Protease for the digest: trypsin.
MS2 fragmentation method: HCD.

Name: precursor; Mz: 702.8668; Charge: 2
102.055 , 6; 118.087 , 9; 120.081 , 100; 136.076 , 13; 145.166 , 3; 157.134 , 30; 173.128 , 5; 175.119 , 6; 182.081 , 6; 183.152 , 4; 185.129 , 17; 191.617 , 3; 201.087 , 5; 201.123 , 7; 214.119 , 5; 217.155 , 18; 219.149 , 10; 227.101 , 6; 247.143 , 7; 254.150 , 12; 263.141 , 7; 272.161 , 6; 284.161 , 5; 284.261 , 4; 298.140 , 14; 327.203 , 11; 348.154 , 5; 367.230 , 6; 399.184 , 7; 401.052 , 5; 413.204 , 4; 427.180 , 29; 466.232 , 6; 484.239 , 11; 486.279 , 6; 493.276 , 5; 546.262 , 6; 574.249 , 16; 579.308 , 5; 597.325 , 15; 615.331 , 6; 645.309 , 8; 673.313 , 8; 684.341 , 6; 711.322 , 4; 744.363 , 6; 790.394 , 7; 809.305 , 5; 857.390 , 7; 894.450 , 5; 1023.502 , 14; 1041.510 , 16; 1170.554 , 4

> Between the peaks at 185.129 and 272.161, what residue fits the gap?
Here the gap is 87.032, a match for serine (S) with its residue mass of 87.032.

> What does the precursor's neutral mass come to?
The neutral mass is 1403.719 Da, from (m/z − 1.00728) × 2.

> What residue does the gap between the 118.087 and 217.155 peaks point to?
The observed gap, 99.068, agrees with the residue mass of valine (V), 99.068.

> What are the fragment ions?
y1 +V 118.087 | y2 +V 217.155 | y7 790.394 | b2 +AI 185.129 | b3 +S 272.161 | b6 +LTE 615.331 | b10 1041.510 | b3-18 254.150 | b4-18 367.230 | b6-18 597.325 | b9-18 894.450 | b10-18 1023.502 | b11-18 1170.554 | a2 157.134 | IS-28 internal 173.128 | EA internal 201.087 | IS internal 201.123 | FV-28 internal 219.149 | EP internal 227.101 | FV internal 247.143 | PEA internal 298.140 | AEF internal 348.154 | EPEA internal 427.180 | PEAEF internal 574.249 | imm(E) 102.055 | imm(F) 120.081

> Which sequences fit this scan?
AISLTEPEAEFVV, 99%

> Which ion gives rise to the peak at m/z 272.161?
The ion observed at m/z 272.161 is b3. It represents the first 3 residues (AIS), charge 1+.

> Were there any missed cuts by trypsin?
Count: 0.

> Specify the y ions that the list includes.
y1, y2 and y7.

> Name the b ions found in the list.
b2, b3, b6 and b10.